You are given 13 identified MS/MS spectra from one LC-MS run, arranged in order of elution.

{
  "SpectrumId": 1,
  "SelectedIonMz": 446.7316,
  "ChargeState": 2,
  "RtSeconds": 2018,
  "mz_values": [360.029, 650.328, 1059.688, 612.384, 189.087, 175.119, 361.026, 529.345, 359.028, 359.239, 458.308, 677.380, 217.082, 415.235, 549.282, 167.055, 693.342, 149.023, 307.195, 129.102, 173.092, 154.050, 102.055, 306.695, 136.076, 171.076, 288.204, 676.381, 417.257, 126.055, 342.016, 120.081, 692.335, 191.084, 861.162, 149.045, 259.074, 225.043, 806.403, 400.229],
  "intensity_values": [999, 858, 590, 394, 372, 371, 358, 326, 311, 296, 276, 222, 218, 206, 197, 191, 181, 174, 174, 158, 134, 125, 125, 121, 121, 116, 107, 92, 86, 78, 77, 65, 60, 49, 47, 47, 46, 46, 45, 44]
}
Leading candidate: SEM[Oxidation]AVALR
Reliability: 99%
Mods: oxidation on M3
Observed mass: 891.449 Da
What each peak is:
175.12 → y1
288.20 → y2
359.24 → y3
458.31 → y4
529.35 → y5
676.38 → y6
217.08 → b2
612.38 → y6-CH4SO
189.09 → a2
102.06 → immonium E

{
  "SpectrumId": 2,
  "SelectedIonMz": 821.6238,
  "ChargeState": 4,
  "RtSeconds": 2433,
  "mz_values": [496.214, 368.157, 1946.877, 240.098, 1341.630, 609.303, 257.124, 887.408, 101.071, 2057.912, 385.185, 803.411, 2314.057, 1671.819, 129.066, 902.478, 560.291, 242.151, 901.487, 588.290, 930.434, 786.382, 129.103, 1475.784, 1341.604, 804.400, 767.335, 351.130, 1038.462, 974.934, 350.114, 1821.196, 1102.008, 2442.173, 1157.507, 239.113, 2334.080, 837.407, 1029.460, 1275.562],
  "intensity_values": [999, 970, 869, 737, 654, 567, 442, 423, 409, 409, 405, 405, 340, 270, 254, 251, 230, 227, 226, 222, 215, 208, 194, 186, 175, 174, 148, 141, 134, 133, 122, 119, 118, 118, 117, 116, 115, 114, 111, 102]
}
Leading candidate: [Gln->pyro-Glu]-QQQQLQSEQQQDC[Carbamidomethyl]TTKPQTQDC[Carbamidomethyl]SQHLK
Reliability: 90%
Mods: cyclisation to pyroglutamate on the N-terminus, carbamidomethylation on C13 and carbamidomethylation on C22
Observed mass: 3282.466 Da
What each peak is:
887.41 → y7
1341.63 → y11
1671.82 → y14
1946.88 → y16
1102.01 → y18^2+
240.10 → b2
368.16 → b3
496.21 → b4
609.30 → b5
129.10 → y1-H2O
2057.91 → y17-NH3
1029.46 → y17-NH3^2+
2314.06 → y19-NH3
1157.51 → y19-NH3^2+
351.13 → b3-NH3
242.15 → QL internal
257.12 → QQ internal
385.19 → QQQ internal
101.07 → immonium Q

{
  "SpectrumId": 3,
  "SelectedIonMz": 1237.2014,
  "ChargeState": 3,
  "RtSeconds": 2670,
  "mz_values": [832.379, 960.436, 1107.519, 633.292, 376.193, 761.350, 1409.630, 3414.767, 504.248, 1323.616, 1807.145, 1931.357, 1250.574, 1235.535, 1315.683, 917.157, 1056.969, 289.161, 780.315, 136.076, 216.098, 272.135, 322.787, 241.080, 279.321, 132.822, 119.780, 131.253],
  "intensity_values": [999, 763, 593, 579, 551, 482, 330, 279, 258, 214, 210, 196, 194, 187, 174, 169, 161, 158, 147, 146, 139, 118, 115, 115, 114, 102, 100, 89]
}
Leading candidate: YADSQSQSQTQSQSASQSESNASSQFQAQEQSNR
Reliability: 90%
Mods: none
Observed mass: 3708.582 Da
What each peak is:
289.16 → y2
376.19 → y3
504.25 → y4
633.29 → y5
761.35 → y6
832.38 → y7
960.44 → y8
1107.52 → y9
1409.63 → y12
1056.97 → y19^2+
780.32 → b7
272.14 → y2-NH3
216.10 → SQ internal
136.08 → immonium Y

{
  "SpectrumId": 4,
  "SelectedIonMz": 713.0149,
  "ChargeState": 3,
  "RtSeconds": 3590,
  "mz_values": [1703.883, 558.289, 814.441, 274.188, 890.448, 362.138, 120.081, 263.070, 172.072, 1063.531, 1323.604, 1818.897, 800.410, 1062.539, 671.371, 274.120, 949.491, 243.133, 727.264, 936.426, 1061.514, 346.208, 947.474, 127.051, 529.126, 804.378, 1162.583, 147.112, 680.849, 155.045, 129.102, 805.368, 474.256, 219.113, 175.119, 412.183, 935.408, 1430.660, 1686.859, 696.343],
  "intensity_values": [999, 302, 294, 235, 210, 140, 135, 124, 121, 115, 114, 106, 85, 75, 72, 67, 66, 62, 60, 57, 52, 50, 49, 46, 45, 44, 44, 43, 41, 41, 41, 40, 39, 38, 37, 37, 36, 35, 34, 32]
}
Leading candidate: GNFDPSSRPHIDPLTNDVR
Reliability: 90%
Mods: none
Observed mass: 2136.023 Da
What each peak is:
175.12 → y1
274.19 → y2
814.44 → y7
1703.88 → y15
1818.90 → y16
172.07 → b2
1323.60 → b12
1162.58 → y10-NH3
1686.86 → y15-NH3
155.05 → b2-NH3
120.08 → immonium F
Likely also present: M[Oxidation]DVNFEIPDAQK/2 at m/z 711.83, with y1 147.11, b2 263.07, y3 346.21, b3 362.14, y5 558.29, y6 671.37, y7 800.41

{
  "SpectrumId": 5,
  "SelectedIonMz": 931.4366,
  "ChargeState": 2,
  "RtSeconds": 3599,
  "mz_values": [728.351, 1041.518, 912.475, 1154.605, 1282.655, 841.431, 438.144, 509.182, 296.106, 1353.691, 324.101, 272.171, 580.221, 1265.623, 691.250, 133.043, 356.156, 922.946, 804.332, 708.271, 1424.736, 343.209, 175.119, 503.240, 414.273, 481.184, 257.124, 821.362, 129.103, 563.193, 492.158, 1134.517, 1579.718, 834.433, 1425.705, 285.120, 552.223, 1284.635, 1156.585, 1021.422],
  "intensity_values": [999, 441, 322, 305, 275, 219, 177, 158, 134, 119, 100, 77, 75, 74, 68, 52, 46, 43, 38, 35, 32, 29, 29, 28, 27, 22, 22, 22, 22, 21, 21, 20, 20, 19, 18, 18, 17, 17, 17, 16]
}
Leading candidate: C[Carbamidomethyl]YNAAQLEALPQC[Carbamidomethyl]APR
Reliability: 99%
Mods: carbamidomethylation on C1 and carbamidomethylation on C13
Observed mass: 1860.859 Da
What each peak is:
175.12 → y1
272.17 → y2
343.21 → y3
503.24 → y4
728.35 → y6
841.43 → y7
912.48 → y8
1041.52 → y9
1154.61 → y10
1282.66 → y11
1353.69 → y12
1424.74 → y13
324.10 → b2
438.14 → b3
509.18 → b4
580.22 → b5
708.27 → b6
821.36 → b7
1134.52 → b10
1265.62 → y11-NH3
492.16 → b4-NH3
563.19 → b5-NH3
691.25 → b6-NH3
804.33 → b7-NH3
133.04 → a1
296.11 → a2
481.18 → a4
552.22 → a5
257.12 → NAA internal

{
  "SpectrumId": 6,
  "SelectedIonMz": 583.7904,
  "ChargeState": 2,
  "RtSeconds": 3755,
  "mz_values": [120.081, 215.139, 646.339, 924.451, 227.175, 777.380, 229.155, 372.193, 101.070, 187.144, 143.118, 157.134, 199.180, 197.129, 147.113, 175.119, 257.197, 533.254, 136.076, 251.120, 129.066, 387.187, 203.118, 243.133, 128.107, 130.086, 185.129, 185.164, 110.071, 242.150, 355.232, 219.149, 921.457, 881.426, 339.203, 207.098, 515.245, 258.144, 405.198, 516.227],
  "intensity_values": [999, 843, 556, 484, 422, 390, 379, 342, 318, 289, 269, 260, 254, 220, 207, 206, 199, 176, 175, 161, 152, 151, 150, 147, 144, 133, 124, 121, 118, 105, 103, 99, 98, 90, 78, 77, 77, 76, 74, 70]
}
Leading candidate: EIFMLQEEK
Reliability: 99%
Mods: none
Observed mass: 1165.566 Da
What each peak is:
147.11 → y1
405.20 → y3
533.25 → y4
646.34 → y5
777.38 → y6
924.45 → y7
243.13 → b2
130.09 → y1-NH3
258.14 → y2-H2O
387.19 → y3-H2O
515.25 → y4-H2O
516.23 → y4-NH3
372.19 → b3-H2O
215.14 → a2
242.15 → LQ internal
101.07 → immonium Q
120.08 → immonium F

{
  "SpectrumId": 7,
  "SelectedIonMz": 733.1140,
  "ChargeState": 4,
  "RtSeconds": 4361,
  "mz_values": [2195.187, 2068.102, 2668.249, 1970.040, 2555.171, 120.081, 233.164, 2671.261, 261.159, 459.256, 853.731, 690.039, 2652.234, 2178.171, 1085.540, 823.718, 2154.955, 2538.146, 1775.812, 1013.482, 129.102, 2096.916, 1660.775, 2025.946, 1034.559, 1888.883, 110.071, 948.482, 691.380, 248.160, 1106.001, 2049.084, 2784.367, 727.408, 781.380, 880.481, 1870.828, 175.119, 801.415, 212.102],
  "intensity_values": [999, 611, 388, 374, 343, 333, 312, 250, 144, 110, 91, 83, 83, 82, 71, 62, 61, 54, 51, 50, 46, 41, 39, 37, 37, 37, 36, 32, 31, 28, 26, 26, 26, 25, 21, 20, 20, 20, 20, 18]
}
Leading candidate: FLISSNIEHIDSSQC[Carbamidomethyl]LHFDNLPNTK
Reliability: 90%
Mods: carbamidomethylation on C15
Observed mass: 2928.427 Da
What each peak is:
248.16 → y2
459.26 → y4
801.42 → y7
948.48 → y8
1085.54 → y9
1660.78 → y14
1775.81 → y15
1888.88 → y16
2025.95 → y17
1013.48 → y17^2+
2154.96 → y18
823.72 → y21^3+
261.16 → b2
129.10 → y1-H2O
2538.15 → y22-H2O
2652.23 → y23-NH3
233.16 → a2
110.07 → immonium H
120.08 → immonium F

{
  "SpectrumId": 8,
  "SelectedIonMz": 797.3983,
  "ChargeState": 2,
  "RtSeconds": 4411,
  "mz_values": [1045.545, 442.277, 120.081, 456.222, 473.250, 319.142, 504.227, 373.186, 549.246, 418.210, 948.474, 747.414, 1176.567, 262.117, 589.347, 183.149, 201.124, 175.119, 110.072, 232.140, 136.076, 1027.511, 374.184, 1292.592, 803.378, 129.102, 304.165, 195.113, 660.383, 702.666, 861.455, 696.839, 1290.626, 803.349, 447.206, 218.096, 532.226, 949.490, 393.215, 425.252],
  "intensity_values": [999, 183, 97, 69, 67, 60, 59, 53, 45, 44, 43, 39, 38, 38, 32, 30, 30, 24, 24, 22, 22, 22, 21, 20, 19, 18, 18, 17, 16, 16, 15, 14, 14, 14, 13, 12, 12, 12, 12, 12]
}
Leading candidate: VGFNMPSNSAFPLGR
Reliability: 99%
Mods: none
Observed mass: 1592.782 Da
What each peak is:
175.12 → y1
232.14 → y2
442.28 → y4
589.35 → y5
660.38 → y6
747.41 → y7
861.46 → y8
1045.55 → y10
1176.57 → y11
1290.63 → y12
304.17 → b3
418.21 → b4
549.25 → b5
425.25 → y4-NH3
532.23 → b5-NH3
129.10 → a2
262.12 → FN internal
319.14 → GFN internal
120.08 → immonium F

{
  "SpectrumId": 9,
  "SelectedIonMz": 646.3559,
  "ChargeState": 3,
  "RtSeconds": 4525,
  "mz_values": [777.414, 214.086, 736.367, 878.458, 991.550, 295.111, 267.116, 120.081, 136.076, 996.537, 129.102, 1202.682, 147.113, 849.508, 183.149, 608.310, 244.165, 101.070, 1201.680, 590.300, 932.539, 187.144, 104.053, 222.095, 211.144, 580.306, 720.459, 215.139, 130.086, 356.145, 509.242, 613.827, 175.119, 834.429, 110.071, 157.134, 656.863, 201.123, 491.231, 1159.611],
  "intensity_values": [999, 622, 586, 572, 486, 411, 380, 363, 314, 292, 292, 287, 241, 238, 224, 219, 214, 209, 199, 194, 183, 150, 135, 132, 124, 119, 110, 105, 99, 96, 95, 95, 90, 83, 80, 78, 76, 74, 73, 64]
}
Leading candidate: FM[Oxidation]ITVQPLLTPEEFKK
Reliability: 99%
Mods: oxidation on M2
Observed mass: 1936.046 Da
What each peak is:
147.11 → y1
777.41 → y6
878.46 → y7
991.55 → y8
1201.68 → y10
295.11 → b2
509.24 → b4
608.31 → b5
736.37 → b6
129.10 → y1-H2O
130.09 → y1-NH3
656.86 → y11-NH3^2+
491.23 → b4-H2O
590.30 → b5-H2O
267.12 → a2
183.15 → PL-CO internal
187.14 → IT-CO internal
201.12 → TV internal
211.14 → PL internal
215.14 → IT internal
356.15 → PEE internal
101.07 → immonium Q
104.05 → immonium M
120.08 → immonium F
1202.68 → y10 M+1

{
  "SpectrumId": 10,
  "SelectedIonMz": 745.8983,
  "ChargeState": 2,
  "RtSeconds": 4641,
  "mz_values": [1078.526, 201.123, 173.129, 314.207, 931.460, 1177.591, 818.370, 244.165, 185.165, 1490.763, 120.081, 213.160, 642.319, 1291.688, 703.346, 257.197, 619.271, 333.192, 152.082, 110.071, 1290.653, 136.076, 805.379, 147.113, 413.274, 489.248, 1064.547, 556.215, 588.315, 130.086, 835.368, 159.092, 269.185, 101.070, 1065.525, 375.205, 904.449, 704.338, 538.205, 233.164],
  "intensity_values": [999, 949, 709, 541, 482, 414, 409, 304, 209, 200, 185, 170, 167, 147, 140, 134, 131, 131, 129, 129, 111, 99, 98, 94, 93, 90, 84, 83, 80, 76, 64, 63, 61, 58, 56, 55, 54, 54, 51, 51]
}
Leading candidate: TVIVFIDDVNMPK
Reliability: 99%
Mods: none
Observed mass: 1489.782 Da
What each peak is:
147.11 → y1
244.17 → y2
375.21 → y3
489.25 → y4
588.32 → y5
703.35 → y6
818.37 → y7
931.46 → y8
1078.53 → y9
1177.59 → y10
201.12 → b2
314.21 → b3
413.27 → b4
130.09 → y1-NH3
173.13 → a2
185.17 → VI-CO internal
213.16 → VI internal
120.08 → immonium F

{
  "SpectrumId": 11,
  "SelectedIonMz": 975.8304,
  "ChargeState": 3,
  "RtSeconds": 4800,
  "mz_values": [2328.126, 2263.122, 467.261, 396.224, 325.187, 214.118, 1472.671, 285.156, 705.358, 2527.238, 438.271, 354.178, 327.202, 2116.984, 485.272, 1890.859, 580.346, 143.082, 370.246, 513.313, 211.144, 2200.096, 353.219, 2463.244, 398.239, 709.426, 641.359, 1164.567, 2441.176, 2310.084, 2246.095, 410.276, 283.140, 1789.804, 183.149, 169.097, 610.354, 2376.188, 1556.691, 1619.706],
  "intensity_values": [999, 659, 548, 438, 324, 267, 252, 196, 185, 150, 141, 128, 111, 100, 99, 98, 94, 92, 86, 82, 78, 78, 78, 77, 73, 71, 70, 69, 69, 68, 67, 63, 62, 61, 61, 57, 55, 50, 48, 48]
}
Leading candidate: AAAALSLPLNITAVM[Oxidation]PLC[Carbamidomethyl]EHMPSGM[Oxidation]AVK
Reliability: 85%
Mods: oxidation on M15, carbamidomethylation on C18 and oxidation on M25
Observed mass: 2924.469 Da
What each peak is:
705.36 → y7
1472.67 → y13
1619.71 → y14
1789.80 → y16
1890.86 → y17
2328.13 → y21
1164.57 → y21^2+
143.08 → b2
214.12 → b3
285.16 → b4
398.24 → b5
485.27 → b6
641.36 → y7-CH4SO
467.26 → b6-H2O
580.35 → b7-H2O
370.25 → a5
183.15 → LP-CO internal
211.14 → LP internal
325.19 → PLN internal
327.20 → AAAL internal
438.27 → LPLN internal
610.35 → PLNITA internal

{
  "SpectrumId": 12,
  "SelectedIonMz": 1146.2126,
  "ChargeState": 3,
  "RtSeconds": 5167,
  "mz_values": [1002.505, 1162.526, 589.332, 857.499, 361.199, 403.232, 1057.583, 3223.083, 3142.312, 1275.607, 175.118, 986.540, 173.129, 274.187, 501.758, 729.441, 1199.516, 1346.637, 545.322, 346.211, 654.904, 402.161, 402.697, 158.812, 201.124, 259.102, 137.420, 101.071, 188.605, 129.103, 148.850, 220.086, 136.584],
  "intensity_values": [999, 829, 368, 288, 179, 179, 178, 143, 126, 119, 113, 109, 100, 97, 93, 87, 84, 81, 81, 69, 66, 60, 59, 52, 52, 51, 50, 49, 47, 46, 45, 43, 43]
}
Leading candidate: LSDSPANQM[Oxidation]TPTIFAQSAVDALC[Carbamidomethyl]PC[Carbamidomethyl]GVSVEVR
Reliability: 90%
Mods: oxidation on M9, carbamidomethylation on C23 and carbamidomethylation on C25
Observed mass: 3435.616 Da
What each peak is:
175.12 → y1
274.19 → y2
403.23 → y3
589.33 → y5
1002.51 → y9
501.76 → y9^2+
1162.53 → y10
1275.61 → y11
1346.64 → y12
201.12 → b2
173.13 → a2
101.07 → immonium Q

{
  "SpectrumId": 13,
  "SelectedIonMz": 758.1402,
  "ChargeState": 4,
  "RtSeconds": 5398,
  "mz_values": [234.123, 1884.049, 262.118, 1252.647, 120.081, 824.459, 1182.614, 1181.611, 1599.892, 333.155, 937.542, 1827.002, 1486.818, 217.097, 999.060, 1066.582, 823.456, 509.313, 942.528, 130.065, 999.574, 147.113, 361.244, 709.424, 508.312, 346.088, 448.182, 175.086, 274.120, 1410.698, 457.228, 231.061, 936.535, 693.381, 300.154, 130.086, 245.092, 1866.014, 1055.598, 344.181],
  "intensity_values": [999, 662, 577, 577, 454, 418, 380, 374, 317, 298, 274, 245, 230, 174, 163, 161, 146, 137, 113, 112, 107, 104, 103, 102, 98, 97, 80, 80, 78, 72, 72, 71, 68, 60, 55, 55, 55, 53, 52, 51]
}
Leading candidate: DDDAC[Carbamidomethyl]LTEILGGGIITAITEHRPSLPHK
Reliability: 90%
Mods: carbamidomethylation on C5
Observed mass: 3028.532 Da
What each peak is:
147.11 → y1
693.38 → y12^2+
1486.82 → y13
1599.89 → y14
1827.00 → y17
1884.05 → y18
942.53 → y18^2+
999.06 → y19^2+
1055.60 → y20^2+
231.06 → b2
346.09 → b3
130.09 → y1-NH3
1866.01 → y18-H2O
344.18 → LTE internal
Likely also present: NFADEIDTVFTIK/2 at m/z 756.88, with b2 262.12, b3 333.16, y3 361.24, b4 448.18, y4 508.31, y7 823.46, y8 936.54

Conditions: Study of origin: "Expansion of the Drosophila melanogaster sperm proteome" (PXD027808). Sample organism: Drosophila melanogaster. Proteomic analysis of sperm isolated from seminal vesicles of Drosophila melanogaster males to expand the sperm proteome. Sperm came from 7-day-old virgin and mated males, about 300 males pooled per replicate, with two biological replicates per condition planned. Recorded for this sample: strain: w1118; material: sperm from seminal vesicles; time: 7 days old; medium: cornmeal medium. Proteins were subjected to digestion with trypsin. Instrument: Q Exactive.